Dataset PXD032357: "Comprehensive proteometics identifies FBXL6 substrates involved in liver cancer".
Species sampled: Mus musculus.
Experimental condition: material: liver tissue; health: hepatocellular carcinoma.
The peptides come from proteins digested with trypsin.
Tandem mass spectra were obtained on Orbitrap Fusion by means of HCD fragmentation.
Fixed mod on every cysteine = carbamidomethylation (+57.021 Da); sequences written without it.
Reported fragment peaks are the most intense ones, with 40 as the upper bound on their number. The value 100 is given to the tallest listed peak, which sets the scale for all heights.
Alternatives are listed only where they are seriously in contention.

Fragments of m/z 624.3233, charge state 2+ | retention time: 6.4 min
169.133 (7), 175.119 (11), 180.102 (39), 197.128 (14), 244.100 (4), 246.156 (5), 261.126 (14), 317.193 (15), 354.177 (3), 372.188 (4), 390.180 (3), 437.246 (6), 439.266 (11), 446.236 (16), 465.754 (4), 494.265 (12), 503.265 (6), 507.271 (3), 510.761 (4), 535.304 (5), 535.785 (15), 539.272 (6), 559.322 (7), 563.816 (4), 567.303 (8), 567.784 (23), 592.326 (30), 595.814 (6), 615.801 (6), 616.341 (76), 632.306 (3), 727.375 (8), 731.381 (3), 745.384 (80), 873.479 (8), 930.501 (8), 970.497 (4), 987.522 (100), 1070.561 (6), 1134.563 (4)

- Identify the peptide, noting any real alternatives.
  LM(ox)K(gg)EGLEAAR
Probability: 99%

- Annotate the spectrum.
  y1 at 175.12 | b2-CH4SO at 197.13 | y2 at 246.16 | b2 at 261.13 | y3 at 317.19 | K(gg)E-H2O internal at 354.18 | K(gg)E internal at 372.19 | M(ox)K(gg) internal at 390.18 | b3-CH4SO at 439.27 | y4 at 446.24 | y8++ at 494.27 | b3 at 503.27 | y9-CH4SO++ at 535.79 | y5 at 559.32 | y9++ at 567.78 | prec-CH4SO++ at 592.33 | y6 at 616.34 | b4 at 632.31 | y7-H2O at 727.38 | y7 at 745.38 | y8-NH3 at 970.50 | y8 at 987.52 | y9-CH4SO at 1070.56 | y9 at 1134.56

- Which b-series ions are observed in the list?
  b2, b3 and b4.

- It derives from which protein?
  Betaine--homocysteine S-methyltransferase 1 (Bhmt, O35490), residues 230 to 239.